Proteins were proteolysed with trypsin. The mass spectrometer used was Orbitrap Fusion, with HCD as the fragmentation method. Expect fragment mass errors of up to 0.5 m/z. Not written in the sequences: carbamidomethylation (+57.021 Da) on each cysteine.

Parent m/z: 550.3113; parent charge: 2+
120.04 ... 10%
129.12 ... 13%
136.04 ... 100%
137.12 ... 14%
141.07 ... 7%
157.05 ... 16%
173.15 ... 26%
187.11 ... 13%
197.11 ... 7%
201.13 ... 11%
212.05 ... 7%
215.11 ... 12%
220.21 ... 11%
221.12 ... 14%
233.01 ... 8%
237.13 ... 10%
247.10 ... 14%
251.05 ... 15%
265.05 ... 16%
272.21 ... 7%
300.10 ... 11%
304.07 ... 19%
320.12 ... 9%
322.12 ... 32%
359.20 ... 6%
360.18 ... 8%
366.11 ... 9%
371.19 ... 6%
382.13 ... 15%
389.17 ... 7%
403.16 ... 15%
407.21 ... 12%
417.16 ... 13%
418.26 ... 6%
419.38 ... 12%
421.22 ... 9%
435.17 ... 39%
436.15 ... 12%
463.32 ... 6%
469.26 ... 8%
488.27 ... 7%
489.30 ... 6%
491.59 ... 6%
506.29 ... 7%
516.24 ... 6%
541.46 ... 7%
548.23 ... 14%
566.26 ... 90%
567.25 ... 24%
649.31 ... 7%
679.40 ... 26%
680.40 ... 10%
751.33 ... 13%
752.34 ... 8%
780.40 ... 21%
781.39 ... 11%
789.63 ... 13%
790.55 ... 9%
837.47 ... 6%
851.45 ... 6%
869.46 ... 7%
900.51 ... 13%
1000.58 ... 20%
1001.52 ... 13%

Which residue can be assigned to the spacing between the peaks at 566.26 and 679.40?
Observed difference: 113.14. Matching residue: leucine or isoleucine (L/I). Residue mass: 113.08.

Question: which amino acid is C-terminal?
Residue: leucine or isoleucine (L/I).

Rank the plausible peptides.
  VGYTLPSHII	0.99

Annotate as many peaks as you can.
  382.13 y3
  469.26 y4
  566.26 y5
  679.40 y6
  780.40 y7
  1000.58 y9
  157.05 b2
  320.12 b3
  421.22 b4
  548.23 y5-H2O
  463.32 y8-H2O^2+
  403.16 b4-H2O
  516.24 b5-H2O
  837.47 b8-H2O
  129.12 a2
  506.29 a5
  541.46 prec-H2O^2+
  136.04 Y immonium
  567.25 y5 iso1
  680.40 y6 iso1
  781.39 y7 iso1
  1001.52 y9 iso1